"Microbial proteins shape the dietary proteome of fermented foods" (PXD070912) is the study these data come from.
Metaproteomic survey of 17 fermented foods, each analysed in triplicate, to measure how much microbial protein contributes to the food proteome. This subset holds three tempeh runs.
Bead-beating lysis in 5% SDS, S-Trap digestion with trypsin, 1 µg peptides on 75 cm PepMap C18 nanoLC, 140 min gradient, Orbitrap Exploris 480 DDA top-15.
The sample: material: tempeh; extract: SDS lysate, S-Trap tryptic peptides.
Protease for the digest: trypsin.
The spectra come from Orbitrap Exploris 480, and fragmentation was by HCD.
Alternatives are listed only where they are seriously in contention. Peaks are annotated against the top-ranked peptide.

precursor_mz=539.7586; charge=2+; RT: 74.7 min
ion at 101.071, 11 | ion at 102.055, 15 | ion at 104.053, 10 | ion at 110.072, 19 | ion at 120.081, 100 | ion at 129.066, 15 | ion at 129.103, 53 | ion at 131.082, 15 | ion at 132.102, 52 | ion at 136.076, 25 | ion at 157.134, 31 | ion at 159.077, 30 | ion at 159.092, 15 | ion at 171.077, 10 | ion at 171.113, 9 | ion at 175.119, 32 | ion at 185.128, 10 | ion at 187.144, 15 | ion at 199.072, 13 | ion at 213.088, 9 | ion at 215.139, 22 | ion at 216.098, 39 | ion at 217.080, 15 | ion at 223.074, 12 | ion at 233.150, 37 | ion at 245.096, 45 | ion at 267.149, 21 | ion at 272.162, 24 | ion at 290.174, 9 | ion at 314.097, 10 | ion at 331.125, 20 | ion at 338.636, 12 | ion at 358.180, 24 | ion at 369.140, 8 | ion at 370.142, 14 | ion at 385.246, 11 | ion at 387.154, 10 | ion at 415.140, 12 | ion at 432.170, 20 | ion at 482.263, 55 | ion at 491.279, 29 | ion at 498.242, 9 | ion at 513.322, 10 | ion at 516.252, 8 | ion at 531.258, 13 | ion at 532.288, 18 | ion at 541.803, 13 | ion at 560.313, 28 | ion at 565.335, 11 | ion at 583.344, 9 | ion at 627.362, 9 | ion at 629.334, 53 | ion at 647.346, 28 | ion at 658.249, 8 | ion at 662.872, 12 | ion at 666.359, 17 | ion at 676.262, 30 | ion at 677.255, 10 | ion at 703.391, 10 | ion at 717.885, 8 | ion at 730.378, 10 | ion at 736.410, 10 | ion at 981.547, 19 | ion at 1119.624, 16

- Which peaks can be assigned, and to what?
  629.334 = y6-18, 132.102 = y1, 216.098 = b2, 233.150 = y2, 676.262 = b6, 647.346 = y6, 272.162 = y3-18, 358.180 = internal-PM(ox)I, 215.139 = y2-18, 331.125 = b3, 432.170 = b4, 199.072 = b2-17, 385.246 = y4-18, 730.378 = y7-18, 104.053 = immonium M, 314.097 = b3-17, 583.344 = y6-64, 290.174 = y3, 516.252 = internal-PM(ox)IGT, 658.249 = b6-18

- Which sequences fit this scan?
  1. TNDTPM(ox)IGTL: fairly confident

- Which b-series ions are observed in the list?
  b2, b3, b4 and b6.

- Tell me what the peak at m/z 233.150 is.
  The ion y2 gives the peak at m/z 233.150; it corresponds to the last 2 residues (TL), charge 1+.

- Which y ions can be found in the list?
  y1, y2, y3 and y6.